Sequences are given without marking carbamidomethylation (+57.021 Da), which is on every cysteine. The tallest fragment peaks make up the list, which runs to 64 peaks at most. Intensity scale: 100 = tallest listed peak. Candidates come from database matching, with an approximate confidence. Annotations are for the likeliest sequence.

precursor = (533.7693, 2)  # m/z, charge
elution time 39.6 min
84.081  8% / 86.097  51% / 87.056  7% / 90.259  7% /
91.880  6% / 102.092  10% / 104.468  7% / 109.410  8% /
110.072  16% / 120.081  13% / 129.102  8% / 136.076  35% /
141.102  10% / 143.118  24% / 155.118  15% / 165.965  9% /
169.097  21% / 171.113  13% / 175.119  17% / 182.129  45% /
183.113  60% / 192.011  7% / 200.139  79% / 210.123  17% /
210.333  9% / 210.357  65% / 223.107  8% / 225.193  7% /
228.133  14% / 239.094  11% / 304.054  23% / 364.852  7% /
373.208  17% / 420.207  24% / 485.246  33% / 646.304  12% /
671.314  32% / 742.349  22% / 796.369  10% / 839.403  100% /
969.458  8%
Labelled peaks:
120.081,Imm-F
136.076,Imm-Y
141.102,int. PA-CO
169.097,int. PA
175.119,y1
200.139,a2
210.123,b2-H2O
228.133,b2
420.207,y7²⁺
485.246,y3
671.314,y5
742.349,y6
839.403,y7
Interpretation: QVPAADYFR
How sure: 0.99
Modified residues: none | Chemical formula: C49H71N13O14 | Calculated monoisotopic mass: 1065.5243 Da | Precursor error: -0.3 ppm | Matched intensity: 47% | Backbone bonds with an ion: 5 of 8 | Species: Toxoplasma gondii | Measured neutral mass: 1065.524 Da | Order taken from the database: Q1-V2, A5-D6, Y7-F8

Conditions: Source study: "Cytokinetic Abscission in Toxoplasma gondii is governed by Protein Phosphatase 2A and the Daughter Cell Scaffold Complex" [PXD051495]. The sample is from Toxoplasma gondii. Proteolysis was carried out with trypsin. Spectrometer: Q Exactive HF.